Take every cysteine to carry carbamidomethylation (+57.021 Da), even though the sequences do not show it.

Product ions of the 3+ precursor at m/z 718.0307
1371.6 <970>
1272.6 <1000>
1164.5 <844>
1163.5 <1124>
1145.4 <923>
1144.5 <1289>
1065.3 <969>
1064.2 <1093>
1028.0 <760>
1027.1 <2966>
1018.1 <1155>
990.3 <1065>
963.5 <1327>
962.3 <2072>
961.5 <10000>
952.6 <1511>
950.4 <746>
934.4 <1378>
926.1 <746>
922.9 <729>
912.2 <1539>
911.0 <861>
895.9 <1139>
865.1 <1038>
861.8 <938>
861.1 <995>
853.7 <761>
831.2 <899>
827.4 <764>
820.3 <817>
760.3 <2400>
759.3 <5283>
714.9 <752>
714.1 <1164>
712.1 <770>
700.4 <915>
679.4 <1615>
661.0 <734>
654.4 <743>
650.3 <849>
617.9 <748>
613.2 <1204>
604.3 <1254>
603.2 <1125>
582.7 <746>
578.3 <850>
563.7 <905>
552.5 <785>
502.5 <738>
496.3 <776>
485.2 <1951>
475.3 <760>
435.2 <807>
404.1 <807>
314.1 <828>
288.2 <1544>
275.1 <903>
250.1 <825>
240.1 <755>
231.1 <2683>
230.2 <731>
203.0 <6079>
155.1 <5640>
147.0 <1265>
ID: VMTVNVHVQGVTQPEEEKQ
Est. probability: 99%
Chemical formula: C91H150N26O32S
Precursor mass error: +3.4 ppm
Matched intensity: 48%
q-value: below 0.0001
Source protein: Alkaline shock protein (HMPREF0389_00708, D6GPT5)
Residues: 111-129
Residues whose order the peaks leave open: N5-H7, G10-V11, T12-Q13, P14-E16
Fragment matches:
| m/z | ion |
|---|---|
| 147.0 | y1 |
| 275.1 | y2 |
| 404.1 | y3 |
| 759.3 | y6 |
| 1144.5 | y10 |
| 1272.6 | y11 |
| 1371.6 | y12 |
| 861.8 | y15(2+) |
| 911.0 | y16(2+) |
| 961.5 | y17(2+) |
| 1027.1 | y18(2+) |
| 231.1 | b2 |
| 582.7 | b11(2+) |
| 563.7 | y10-H2O(2+) |
| 952.6 | y17-H2O(2+) |
| 1018.1 | y18-H2O(2+) |
| 314.1 | b3-H2O |
| 203.0 | a2 |
| 712.1 | precursor-H2O(3+) |
| 760.3 | y6 iso1 |
| 1145.4 | y10 iso1 |

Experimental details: organism=Filifactor alocis. The study compares the whole proteomes of a Filifactor alocis reference strain and nine clinical oral isolates by label-free quantification, in triplicate cultures per strain. Strains carrying the RTX toxin gene ftxA are compared with strains lacking it. The proteins were cleaved with trypsin. Data were collected with HCD fragmentation on Orbitrap Fusion. Low-resolution MS/MS; allow 0.5 m/z on fragment masses.